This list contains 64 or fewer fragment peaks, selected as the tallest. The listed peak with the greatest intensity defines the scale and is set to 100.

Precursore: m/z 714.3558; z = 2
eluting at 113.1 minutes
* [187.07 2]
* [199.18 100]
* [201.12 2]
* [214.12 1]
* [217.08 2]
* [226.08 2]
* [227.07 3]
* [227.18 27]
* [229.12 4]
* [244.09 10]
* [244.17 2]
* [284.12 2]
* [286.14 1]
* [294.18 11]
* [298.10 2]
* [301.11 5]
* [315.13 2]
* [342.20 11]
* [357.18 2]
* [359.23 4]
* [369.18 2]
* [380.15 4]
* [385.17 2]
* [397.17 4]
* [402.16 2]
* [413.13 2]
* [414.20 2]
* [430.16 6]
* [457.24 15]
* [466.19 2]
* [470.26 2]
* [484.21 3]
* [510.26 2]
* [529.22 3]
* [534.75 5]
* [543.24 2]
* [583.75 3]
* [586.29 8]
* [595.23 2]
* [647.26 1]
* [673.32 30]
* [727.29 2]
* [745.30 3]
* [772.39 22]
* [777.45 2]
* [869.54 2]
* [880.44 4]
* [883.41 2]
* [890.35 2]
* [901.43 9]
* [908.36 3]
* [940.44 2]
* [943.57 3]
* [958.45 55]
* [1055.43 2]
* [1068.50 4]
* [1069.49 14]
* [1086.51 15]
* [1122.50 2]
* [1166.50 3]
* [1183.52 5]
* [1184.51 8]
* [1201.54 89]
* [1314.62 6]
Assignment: LIDQGEVSEYFK
Est. probability: 99%
PTMs: none; Error: -0.7 ppm; Intensity explained: 88%; From protein: FAD dependent oxidoreductase domain-containing protein (aq_707, O66924); Residues: 333-344; Measured neutral mass: 1426.697 Da
Peak labels:
* [187.07 2] = internal-GE
* [199.18 100] = a2
* [201.12 2] = internal-ID-28
* [214.12 1] = unknown
* [217.08 2] = internal-SE
* [226.08 2] = unknown
* [227.07 3] = unknown
* [227.18 27] = b2
* [229.12 4] = internal-ID
* [244.09 10] = internal-DQ
* [244.17 2] = unknown
* [284.12 2] = unknown
* [286.14 1] = internal-GEV
* [294.18 11] = y2
* [298.10 2] = unknown
* [301.11 5] = internal-DQG
* [315.13 2] = internal-QGE
* [342.20 11] = b3
* [357.18 2] = internal-IDQ
* [359.23 4] = unknown
* [369.18 2] = unknown
* [380.15 4] = internal-SEY
* [385.17 2] = unknown
* [397.17 4] = unknown
* [402.16 2] = unknown
* [413.13 2] = unknown
* [414.20 2] = internal-IDQG
* [430.16 6] = internal-DQGE
* [457.24 15] = y3
* [466.19 2] = unknown
* [470.26 2] = b4
* [484.21 3] = unknown
* [510.26 2] = b5-17
* [529.22 3] = unknown
* [534.75 5] = y9-18^2
* [543.24 2] = unknown
* [583.75 3] = unknown
* [586.29 8] = y4
* [595.23 2] = unknown
* [647.26 1] = unknown
* [673.32 30] = y5
* [727.29 2] = unknown
* [745.30 3] = unknown
* [772.39 22] = y6
* [777.45 2] = unknown
* [869.54 2] = unknown
* [880.44 4] = unknown
* [883.41 2] = y7-18
* [890.35 2] = unknown
* [901.43 9] = y7
* [908.36 3] = unknown
* [940.44 2] = y8-18
* [943.57 3] = unknown
* [958.45 55] = y8
* [1055.43 2] = unknown
* [1068.50 4] = y9-18
* [1069.49 14] = y9-17
* [1086.51 15] = y9
* [1122.50 2] = unknown
* [1166.50 3] = unknown
* [1183.52 5] = y10-18
* [1184.51 8] = y10-17
* [1201.54 89] = y10
* [1314.62 6] = y11

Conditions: organism=Aquifex aeolicus. For digestion, trypsin was used. Which instrument and fragmentation? Q Exactive and HCD.